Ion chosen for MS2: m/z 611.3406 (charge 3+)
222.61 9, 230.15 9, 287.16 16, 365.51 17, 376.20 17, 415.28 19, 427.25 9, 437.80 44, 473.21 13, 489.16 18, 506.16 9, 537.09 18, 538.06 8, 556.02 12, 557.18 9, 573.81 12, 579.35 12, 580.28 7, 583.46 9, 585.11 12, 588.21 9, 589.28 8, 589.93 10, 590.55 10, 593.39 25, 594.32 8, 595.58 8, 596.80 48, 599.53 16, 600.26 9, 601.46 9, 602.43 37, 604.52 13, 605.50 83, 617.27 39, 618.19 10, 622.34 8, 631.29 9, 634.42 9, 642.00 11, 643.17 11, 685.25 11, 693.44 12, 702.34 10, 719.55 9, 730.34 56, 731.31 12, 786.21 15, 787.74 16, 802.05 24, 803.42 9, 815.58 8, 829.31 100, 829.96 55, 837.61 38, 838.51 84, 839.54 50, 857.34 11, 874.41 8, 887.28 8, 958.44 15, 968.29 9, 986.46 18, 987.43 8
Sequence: (tmt)-STAQLVEATEELRR
P(correct): 99%
Modifications: a TMT 6/10/11-plex tag on the N-terminus
Monoisotopic mass: 1831.0002 Da
Precursor error: -0.1 ppm
Intensity explained: 39%
Cleavages seen: 8 of 13
Protein: Laminin subunit beta-2 (LAMB2, P55268)
Organism: Homo sapiens
Measured neutral mass: 1831.000 Da
Termini: one end was not made by the enzyme
What each peak is: y3++ at 222.61 | y4++ at 287.16 | y7++ at 437.80 | b3 at 489.16 | b8-H2O++ or y13+++ at 506.16 | b4-NH3 at 600.26 | p-H2O+++ at 605.50 | b4 at 617.27 | b4 isotope at 618.19 | y5-NH3 at 685.25 | y5 at 702.34 | b5 at 730.34 | b5 isotope at 731.31 | y6 at 803.42 | b13++ or b6 at 829.31 | y7-NH3 at 857.34 | y7 at 874.41 | b7 at 958.44 | y8-NH3 at 986.46 | y8-NH3 isotope at 987.43

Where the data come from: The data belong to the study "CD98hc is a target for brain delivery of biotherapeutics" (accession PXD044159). The sample was obtained from Homo sapiens. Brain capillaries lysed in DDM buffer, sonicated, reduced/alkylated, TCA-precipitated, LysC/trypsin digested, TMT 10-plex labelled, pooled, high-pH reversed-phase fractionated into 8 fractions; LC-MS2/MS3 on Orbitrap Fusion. The proteins had been digested by trypsin. Fragmentation was carried out by CID, with Orbitrap Fusion as the instrument. Expect fragment mass errors of up to 0.5 m/z.